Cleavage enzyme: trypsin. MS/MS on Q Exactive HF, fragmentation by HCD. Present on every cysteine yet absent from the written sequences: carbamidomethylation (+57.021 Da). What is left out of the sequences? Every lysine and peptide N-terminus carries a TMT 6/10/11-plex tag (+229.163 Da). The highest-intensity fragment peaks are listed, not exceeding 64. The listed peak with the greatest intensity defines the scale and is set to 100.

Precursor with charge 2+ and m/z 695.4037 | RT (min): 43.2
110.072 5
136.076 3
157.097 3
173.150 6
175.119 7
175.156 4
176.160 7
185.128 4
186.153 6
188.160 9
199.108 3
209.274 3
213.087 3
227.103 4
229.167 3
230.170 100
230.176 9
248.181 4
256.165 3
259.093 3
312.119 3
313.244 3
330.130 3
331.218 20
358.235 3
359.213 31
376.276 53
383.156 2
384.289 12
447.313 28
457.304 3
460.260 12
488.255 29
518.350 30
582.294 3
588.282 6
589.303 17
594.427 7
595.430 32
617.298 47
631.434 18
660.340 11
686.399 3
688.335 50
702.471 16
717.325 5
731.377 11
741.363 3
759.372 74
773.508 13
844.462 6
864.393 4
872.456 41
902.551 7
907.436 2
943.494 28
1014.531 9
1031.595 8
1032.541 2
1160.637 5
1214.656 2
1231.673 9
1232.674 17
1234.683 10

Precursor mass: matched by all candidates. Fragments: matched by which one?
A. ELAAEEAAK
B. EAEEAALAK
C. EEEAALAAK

Option: C; peptide: EEEAALAAK.

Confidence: high
Fragment assignments: 185.128 internal-AL | 230.170 cleaved tag | 256.165 internal-AAL | 259.093 internal-EE | 312.119 internal-EEA-18 | 330.130 internal-EEA | 331.218 a1 | 359.213 b1 | 376.276 y1 | 447.313 y2 | 460.260 a2 | 488.255 b2 | 518.350 y3 | 589.303 a3 | 617.298 b3 | 631.434 y4 | 660.340 a4 | 686.399 precursor-18^2 | 688.335 b4 | 702.471 y5 | 731.377 a5 | 741.363 b5-18 | 759.372 b5 | 773.508 y6 | 844.462 a6 | 872.456 b6 | 902.551 y7 | 943.494 b7 | 1014.531 b8 | 1031.595 y8